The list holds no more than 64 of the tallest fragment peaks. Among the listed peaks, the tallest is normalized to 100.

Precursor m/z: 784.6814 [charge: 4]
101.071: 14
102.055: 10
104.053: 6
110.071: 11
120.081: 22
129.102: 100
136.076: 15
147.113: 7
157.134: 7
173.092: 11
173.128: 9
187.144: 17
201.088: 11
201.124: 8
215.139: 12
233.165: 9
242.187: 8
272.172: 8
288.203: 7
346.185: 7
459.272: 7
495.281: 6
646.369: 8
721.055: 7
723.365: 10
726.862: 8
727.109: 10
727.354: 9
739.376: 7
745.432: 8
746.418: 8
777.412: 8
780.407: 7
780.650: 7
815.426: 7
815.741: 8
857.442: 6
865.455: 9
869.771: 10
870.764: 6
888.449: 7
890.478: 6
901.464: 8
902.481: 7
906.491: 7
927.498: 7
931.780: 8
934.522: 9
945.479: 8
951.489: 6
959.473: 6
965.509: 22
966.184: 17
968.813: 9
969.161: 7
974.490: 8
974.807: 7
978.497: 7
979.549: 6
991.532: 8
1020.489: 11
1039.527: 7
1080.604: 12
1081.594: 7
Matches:
#1 LKDLGDVYHDISLVSSSLLTDSKFGGLKK: 0.60
#2 something else: 0.40
Labelled peaks: [(110.071, "immonium H"), (120.081, "immonium F"), (129.102, "y1-H2O"), (136.076, "immonium Y"), (147.113, "y1"), (242.187, "b2"), (965.509, "y27(3+)"), (979.549, "y9"), (1080.604, "y10")]

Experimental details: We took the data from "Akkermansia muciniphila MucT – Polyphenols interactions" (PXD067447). Species: Akkermansia muciniphila ATCC BAA-835. Experimental condition: strain: MucT (ATCC BAA-835); material: cells; medium: basal medium; treatment: vehicle control; time: 21 h. The digesting enzyme was trypsin. Acquisition: HCD on Orbitrap Exploris 480.